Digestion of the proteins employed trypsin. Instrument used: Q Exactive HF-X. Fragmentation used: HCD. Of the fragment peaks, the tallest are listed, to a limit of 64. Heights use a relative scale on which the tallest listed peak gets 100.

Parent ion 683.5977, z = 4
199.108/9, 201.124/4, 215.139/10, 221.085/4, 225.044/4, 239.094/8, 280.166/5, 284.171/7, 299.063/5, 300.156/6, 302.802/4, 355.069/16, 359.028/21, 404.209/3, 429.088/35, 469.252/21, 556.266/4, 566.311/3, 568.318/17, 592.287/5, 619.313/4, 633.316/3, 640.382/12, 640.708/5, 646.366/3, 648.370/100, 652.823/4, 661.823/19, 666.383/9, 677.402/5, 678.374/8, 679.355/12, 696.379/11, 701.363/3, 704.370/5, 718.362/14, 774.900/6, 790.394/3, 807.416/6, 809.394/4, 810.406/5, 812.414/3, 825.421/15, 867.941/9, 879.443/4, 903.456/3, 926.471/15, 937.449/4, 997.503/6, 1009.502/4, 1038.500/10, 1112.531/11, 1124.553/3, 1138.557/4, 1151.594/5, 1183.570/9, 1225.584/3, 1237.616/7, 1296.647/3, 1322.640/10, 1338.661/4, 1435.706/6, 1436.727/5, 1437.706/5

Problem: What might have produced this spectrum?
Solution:
  PTVEELYRNYGILADATEQVGQHK, probability 0.99

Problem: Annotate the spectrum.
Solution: b2 at 199.11, TV internal at 201.12, b3-H2O at 280.17, y2 at 284.17, LAD internal at 300.16, y7-H2O++ at 404.21, y4 at 469.25, b5 at 556.27, y5 at 568.32, y11++ at 592.29, b10++ at 633.32, b11-H2O++ at 652.82, b11++ at 661.82, y6-NH3 at 679.36, y6 at 696.38, b12++ at 718.36, b13++ at 774.90, y7-H2O at 807.42, y7 at 825.42, b15++ at 867.94, b16++ at 903.46, y8 at 926.47, y9 at 997.50, b18-H2O++ at 1009.50, y10 at 1112.53, y11 at 1183.57, y12 at 1296.65, b11 at 1322.64, b12 at 1435.71
Likely co-fragmented peptide: TLLTQENPFFR, charge 2, m/z 683.36; its peaks: b2 at 215.14, y4 at 566.31, y6 at 809.39, y7 at 937.45, y8 at 1038.50